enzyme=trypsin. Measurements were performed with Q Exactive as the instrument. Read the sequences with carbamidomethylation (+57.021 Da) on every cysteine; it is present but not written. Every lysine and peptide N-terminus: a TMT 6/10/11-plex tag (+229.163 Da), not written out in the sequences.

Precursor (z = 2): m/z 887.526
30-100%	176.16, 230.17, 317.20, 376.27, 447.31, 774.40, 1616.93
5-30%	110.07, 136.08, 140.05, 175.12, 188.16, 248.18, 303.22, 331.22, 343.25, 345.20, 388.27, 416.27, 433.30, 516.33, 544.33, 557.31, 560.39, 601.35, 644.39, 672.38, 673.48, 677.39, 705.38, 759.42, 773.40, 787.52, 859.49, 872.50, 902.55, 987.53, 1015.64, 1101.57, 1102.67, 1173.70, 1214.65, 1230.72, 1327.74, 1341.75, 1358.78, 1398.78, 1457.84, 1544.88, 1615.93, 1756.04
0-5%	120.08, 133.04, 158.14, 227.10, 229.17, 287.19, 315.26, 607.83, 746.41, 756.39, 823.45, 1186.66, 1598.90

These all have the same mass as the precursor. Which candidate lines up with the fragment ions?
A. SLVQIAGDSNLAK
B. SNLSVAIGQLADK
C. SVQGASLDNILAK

C; SVQGASLDNILAK. Matched b and y fragment ions: 8 for A, 6 for B and 24 for C.

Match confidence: near certain, 99%
Fragment ions:
* 230.17 = intact tag
* 376.27 = y(1)
* 447.31 = y(2)
* 317.20 = b(1)
* 787.52 = y(5)
* 560.39 = y(3)
* 987.53 = b(8)
* 544.33 = b(3)
* 416.27 = b(2)
* 1101.57 = b(9)
* 1214.65 = b(10)
* 672.38 = b(5)
* 1327.74 = b(11)
* 1230.72 = y(10)
* 759.42 = b(6)
* 388.27 = a(2)
* 601.35 = b(4)
* 1102.67 = y(8)
* 1358.78 = y(11)
* 902.55 = y(6)
* 872.50 = b(7)
* 1398.78 = b(12)
* 1015.64 = y(7)
* 644.39 = a(5)
* 1457.84 = y(12)
* 673.48 = y(4)
* 1173.70 = y(9)
* 516.33 = a(3)
* 1341.75 = y(11)-NH3
* 1186.66 = a(10)